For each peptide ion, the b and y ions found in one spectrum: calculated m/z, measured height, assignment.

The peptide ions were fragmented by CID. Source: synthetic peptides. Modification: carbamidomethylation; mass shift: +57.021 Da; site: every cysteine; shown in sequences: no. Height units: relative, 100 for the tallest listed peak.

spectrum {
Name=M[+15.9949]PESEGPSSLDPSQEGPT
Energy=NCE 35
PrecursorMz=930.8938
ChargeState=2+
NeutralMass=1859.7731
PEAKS
(274.140,2) <y3>
(374.138,2) <b3>
(403.182,4) <y4>
(461.170,2) <b4>
(531.241,4) <y5>
(590.213,10) <b5>
(618.273,2) <y6>
(647.234,5) <b6>
(715.326,86) <y7>
(744.287,1) <b7>
(830.353,56) <y8>
(831.319,25) <b8>
(918.351,3) <b9>
(943.437,5) <y9>
(1030.469,11) <y10>
(1031.435,53) <b10>
(1117.501,1) <y11>
(1146.462,100) <b11>
(1214.554,7) <y12>
(1243.515,1) <b12>
(1271.575,16) <y13>
(1330.547,7) <b13>
(1400.618,3) <y14>
(1458.605,14) <b14>
(1487.650,4) <y15>
(1587.648,21) <b15>
(1616.692,1) <y16>
(1644.669,14) <b16>
}

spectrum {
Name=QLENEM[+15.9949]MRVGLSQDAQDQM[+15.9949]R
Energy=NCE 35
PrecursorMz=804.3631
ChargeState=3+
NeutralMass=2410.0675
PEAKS
(242.150,6) <b2>
(283.124,7) <y4(2+)>
(322.154,5) <y2>
(347.153,16) <y5(2+)>
(371.193,13) <b3>
(440.185,10) <y7(2+)>
(450.213,58) <y3>
(485.235,9) <b4>
(504.214,18) <y8(2+)>
(547.730,36) <y9(2+)>
(565.240,85) <y4>
(574.265,20) <b9(2+)>
(604.272,14) <y10(2+)>
(614.278,16) <b5>
(632.783,48) <y11(2+)>
(659.318,21) <b11(2+)>
(682.317,45) <y12(2+)>
(693.298,73) <y5>
(702.834,37) <b12(2+)>
(760.368,100) <y13(2+)>
(761.313,28) <b6>
(764.336,98) <y6>
(766.863,41) <b13(2+)>
(824.377,24) <b14(2+)>
(825.888,25) <y14(2+)>
(859.895,14) <b15(2+)>
(879.362,73) <y7>
(892.354,10) <b7>
(899.406,50) <y15(2+)>
(923.925,38) <b16(2+)>
(963.927,20) <y16(2+)>
(981.438,34) <b17(2+)>
(1007.421,31) <y8>
(1020.948,36) <y17(2+)>
(1045.468,30) <b18(2+)>
(1048.455,10) <b8>
(1094.453,52) <y9>
(1118.985,19) <b19(2+)>
(1142.012,16) <y19(2+)>
(1147.523,23) <b9>
(1207.537,12) <y10>
(1264.559,29) <y11>
(1317.629,2) <b11>
(1363.627,8) <y12>
(1404.661,2) <b12>
}

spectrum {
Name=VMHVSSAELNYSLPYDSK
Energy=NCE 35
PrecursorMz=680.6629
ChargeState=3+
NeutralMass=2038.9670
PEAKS
(231.116,1) <b2>
(234.125,4) <b4(2+)>
(234.145,4) <y2>
(305.148,5) <y5(2+)>
(321.157,1) <b6(2+)>
(349.172,2) <y3>
(361.690,2) <y6(2+)>
(368.175,1) <b3>
(405.206,1) <y7(2+)>
(421.197,2) <b8(2+)>
(467.243,2) <b4>
(477.739,15) <b9(2+)>
(486.737,12) <y8(2+)>
(512.235,6) <y4>
(534.761,14) <b10(2+)>
(543.759,7) <y9(2+)>
(554.276,3) <b5>
(600.301,9) <y10(2+)>
(609.288,100) <y5>
(616.292,63) <b11(2+)>
(659.808,30) <b12(2+)>
(700.341,1) <y12(2+)>
(712.345,2) <b7>
(716.350,43) <b13(2+)>
(722.372,33) <y6>
(764.877,4) <b14(2+)>
(787.373,2) <y14(2+)>
(809.404,63) <y7>
(841.387,14) <b8>
(846.409,5) <b15(2+)>
(903.922,7) <b16(2+)>
(905.436,4) <y16(2+)>
(947.438,6) <b17(2+)>
(954.471,12) <b9>
(972.467,20) <y8>
(1068.514,10) <b10>
(1086.510,9) <y9>
(1199.594,1) <y10>
(1231.578,1) <b11>
(1318.610,1) <b12>
(1431.694,1) <b13>
}

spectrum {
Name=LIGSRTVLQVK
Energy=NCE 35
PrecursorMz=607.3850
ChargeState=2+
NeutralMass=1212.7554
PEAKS
(227.175,10) <b2>
(246.181,19) <y2>
(264.169,1) <b5(2+)>
(284.197,2) <b3>
(344.224,2) <y6(2+)>
(364.227,1) <b7(2+)>
(371.229,3) <b4>
(374.240,11) <y3>
(420.769,3) <b8(2+)>
(422.274,3) <y7(2+)>
(465.790,3) <y8(2+)>
(484.798,17) <b9(2+)>
(487.324,13) <y4>
(494.301,23) <y9(2+)>
(527.330,12) <b5>
(534.332,9) <b10(2+)>
(550.843,23) <y10(2+)>
(586.392,17) <y5>
(628.378,4) <b6>
(687.440,8) <y6>
(727.446,35) <b7>
(840.530,41) <b8>
(843.541,3) <y7>
(930.573,4) <y8>
(968.589,100) <b9>
(987.595,38) <y9>
(1067.657,77) <b10>
(1100.679,1) <y10>
}

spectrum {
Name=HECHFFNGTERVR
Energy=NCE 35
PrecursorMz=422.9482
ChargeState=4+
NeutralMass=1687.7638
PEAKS
(134.058,1) <b2(2+)>
(175.119,5) <y1>
(187.115,1) <y4(3+)>
(214.073,1) <b3(2+)>
(215.648,4) <y3(2+)>
(220.798,1) <y5(3+)>
(239.805,1) <y6(3+)>
(267.109,11) <b2>
(274.187,3) <y2>
(277.819,1) <y7(3+)>
(282.603,22) <b4(2+)>
(286.783,1) <b6(3+)>
(324.798,1) <b7(3+)>
(326.842,1) <y8(3+)>
(330.693,2) <y5(2+)>
(343.805,1) <b8(3+)>
(356.137,18) <b5(2+)>
(359.204,6) <y6(2+)>
(375.865,10) <y9(3+)>
(416.225,40) <y7(2+)>
(421.551,1) <y10(3+)>
(427.139,1) <b3>
(429.671,1) <b6(2+)>
(430.288,2) <y3>
(472.535,5) <b11(3+)>
(474.895,14) <y11(3+)>
(486.693,1) <b7(2+)>
(489.759,100) <y8(2+)>
(505.558,1) <b12(3+)>
(515.203,2) <b8(2+)>
(517.909,8) <y12(3+)>
(563.294,62) <y9(2+)>
(564.198,41) <b4>
(630.249,1) <b10(2+)>
(631.823,4) <y10(2+)>
(660.379,1) <y5>
(708.299,1) <b11(2+)>
(711.267,1) <b5>
(717.400,1) <y6>
(776.360,1) <y12(2+)>
(831.443,1) <y7>
(858.335,1) <b6>
}

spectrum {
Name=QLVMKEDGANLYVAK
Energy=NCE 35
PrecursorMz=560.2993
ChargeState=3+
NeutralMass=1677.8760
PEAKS
(218.150,6) <y2>
(242.150,5) <b2>
(297.186,3) <y5(2+)>
(300.681,1) <b5(2+)>
(317.218,9) <y3>
(341.218,3) <b3>
(354.208,13) <y6(2+)>
(365.202,1) <b6(2+)>
(389.727,4) <y7(2+)>
(418.237,3) <y8(2+)>
(472.259,1) <b4>
(475.751,4) <y9(2+)>
(480.282,58) <y4>
(486.745,1) <b9(2+)>
(540.272,3) <y10(2+)>
(593.366,21) <y5>
(600.308,1) <b11(2+)>
(600.354,1) <b5>
(604.320,27) <y11(2+)>
(669.840,59) <y12(2+)>
(681.840,1) <b12(2+)>
(707.409,45) <y6>
(719.374,100) <y13(2+)>
(729.396,2) <b6>
(731.374,2) <b13(2+)>
(766.893,2) <b14(2+)>
(775.916,4) <y14(2+)>
(778.446,4) <y7>
(835.467,15) <y8>
(844.423,1) <b7>
(901.445,1) <b8>
(950.494,4) <y9>
(972.482,1) <b9>
(1079.537,1) <y10>
(1086.525,1) <b10>
}